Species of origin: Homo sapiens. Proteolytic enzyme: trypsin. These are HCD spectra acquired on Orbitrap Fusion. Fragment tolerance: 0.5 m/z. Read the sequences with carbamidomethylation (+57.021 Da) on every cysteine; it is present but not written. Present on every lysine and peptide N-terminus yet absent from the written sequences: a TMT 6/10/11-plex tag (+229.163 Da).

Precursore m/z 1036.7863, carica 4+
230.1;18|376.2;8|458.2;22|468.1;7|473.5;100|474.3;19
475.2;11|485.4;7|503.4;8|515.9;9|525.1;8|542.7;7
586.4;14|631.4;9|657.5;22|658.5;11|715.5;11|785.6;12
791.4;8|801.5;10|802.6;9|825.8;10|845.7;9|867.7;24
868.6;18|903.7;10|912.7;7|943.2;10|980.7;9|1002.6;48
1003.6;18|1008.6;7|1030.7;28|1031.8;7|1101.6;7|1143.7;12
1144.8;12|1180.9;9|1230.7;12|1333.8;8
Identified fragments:
376.2 → y1
473.5 → y2
586.4 → y3
801.5 → y5
657.5 → b4
867.7 → b6
1030.7 → b7
515.9 → b7 2+
1143.7 → b8
1230.7 → b9
912.7 → y6-H2O
1008.6 → b18-H2O 2+
1002.6 → a7
474.3 → y2 iso1
658.5 → b4 iso1
1031.8 → b7 iso1
Plausible peptides:
1) VVDNPIYLSDM[Oxidation]GAALTGAESHELQDVLEETNIPK at M+1 (0.90)
Calculated monoisotopic mass: 4142.1135 Da
Matched intensity: 57%
Backbone bonds with an ion: 9 of 33
From protein: Lon protease homolog, mitochondrial (LONP1, P36776)
Residues: 324-357
Organism: Homo sapiens
Order taken from the database: V1-N4, P5-I6, D10-E29, T30-N31